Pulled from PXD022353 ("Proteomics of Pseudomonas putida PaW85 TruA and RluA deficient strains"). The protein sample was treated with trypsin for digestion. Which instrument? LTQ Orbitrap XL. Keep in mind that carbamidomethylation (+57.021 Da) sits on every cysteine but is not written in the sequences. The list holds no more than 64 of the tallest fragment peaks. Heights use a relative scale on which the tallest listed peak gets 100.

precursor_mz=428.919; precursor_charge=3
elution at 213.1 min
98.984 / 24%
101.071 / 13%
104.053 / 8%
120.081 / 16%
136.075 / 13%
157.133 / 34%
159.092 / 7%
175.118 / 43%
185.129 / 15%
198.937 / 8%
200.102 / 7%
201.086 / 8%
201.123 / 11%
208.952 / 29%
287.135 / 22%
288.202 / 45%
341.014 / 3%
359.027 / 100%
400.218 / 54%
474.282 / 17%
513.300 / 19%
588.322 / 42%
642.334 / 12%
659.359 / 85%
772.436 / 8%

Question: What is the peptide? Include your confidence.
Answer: ISAQLLANWLR (prob. 99%)

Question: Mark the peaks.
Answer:
101.07 → Imm-Q
157.13 → int(LA-CO)
159.09 → Imm-W
175.12 → y1
185.13 → int(LA)
200.10 → int(AQ)
201.12 → b2
287.14 → int(SAQ)
288.20 → y2
400.22 → b4
474.28 → y3
513.30 → b5
588.32 → y4
642.33 → y5-NH3
659.36 → y5
772.44 → y6

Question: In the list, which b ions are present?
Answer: b2, b4 and b5.

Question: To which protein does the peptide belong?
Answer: Malate synthase G (glcB, Q88QX8), residues 637 to 647.

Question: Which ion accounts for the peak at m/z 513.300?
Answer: The peak at m/z 513.300 is assigned to b5, which represents the first 5 residues (ISAQL), charge 1+.

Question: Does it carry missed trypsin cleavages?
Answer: No, none.